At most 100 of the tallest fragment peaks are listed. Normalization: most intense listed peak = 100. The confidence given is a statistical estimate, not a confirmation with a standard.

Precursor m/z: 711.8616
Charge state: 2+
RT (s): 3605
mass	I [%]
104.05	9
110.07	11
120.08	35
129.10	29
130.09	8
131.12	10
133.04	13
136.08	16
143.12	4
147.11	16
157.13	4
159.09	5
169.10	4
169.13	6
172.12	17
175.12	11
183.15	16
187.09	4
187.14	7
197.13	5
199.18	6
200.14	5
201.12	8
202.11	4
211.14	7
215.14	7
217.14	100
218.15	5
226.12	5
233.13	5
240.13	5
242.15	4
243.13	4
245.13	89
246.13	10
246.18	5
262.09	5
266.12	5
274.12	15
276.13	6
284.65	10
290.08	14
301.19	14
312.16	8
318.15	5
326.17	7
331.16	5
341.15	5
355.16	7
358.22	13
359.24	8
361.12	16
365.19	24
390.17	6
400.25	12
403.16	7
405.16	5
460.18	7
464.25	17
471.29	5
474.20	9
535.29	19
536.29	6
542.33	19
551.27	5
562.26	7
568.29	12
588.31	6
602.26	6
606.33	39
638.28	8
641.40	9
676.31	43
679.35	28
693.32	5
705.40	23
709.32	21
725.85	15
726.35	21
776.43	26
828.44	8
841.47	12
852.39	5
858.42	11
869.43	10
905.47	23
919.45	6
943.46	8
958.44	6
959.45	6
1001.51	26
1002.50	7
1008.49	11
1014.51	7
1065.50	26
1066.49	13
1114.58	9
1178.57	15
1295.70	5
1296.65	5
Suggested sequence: MLLC(cam)EAVAAVM(ox)AK [confident]
Molecular formula: C60H107N15O18S3
Monoisotopic mass: 1421.7081 Da
Explained intensity: 51%
Cleavages seen: 11 of 12
Protein match: Arginine--tRNA ligase, cytoplasmic (Rars1, Q9D0I9)
Protein positions: 635-647
Organism: Mus musculus
Measured neutral mass: 1421.709 Da
Fragment matches: y1 at 147.11, y2 at 218.15, y3 at 365.19, y4 at 464.25, y5 at 535.29, y6 at 606.33, y7 at 705.40, y8 at 776.43, y9 at 905.47, y10 at 1065.50, y11 at 1178.57, b2 at 245.13, b3 at 358.22, b9 at 959.45, y1-H2O at 129.10, y1-NH3 at 130.09, y2-H2O at 200.14, y2-NH3 at 201.12, y3-CH4SO at 301.19, y4-CH4SO at 400.25, y5-CH4SO at 471.29, y6-CH4SO at 542.33, y7-CH4SO at 641.40, y10-CH4SO at 1001.51, a2 at 217.14, int. AVA at 242.15, int. AVM(ox) at 318.15, int. C(cam)EA at 361.12, int. LC(cam)E at 403.16, int. C(cam)EAV at 460.18, int. LC(cam)EA at 474.20, Imm-M at 104.05, Imm-C(cam) at 133.04

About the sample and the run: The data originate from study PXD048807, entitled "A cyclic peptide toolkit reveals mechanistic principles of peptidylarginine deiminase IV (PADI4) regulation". In terms of species, the sample is from Mus musculus. Experimental condition: strain: E14 mouse embryonic stem cells; material: cell lysate; genotype: stable expression of human PADI4; extract: cyclic peptide pull-down. Proteolysis: trypsin. MS instrument: Q Exactive | fragmentation: HCD.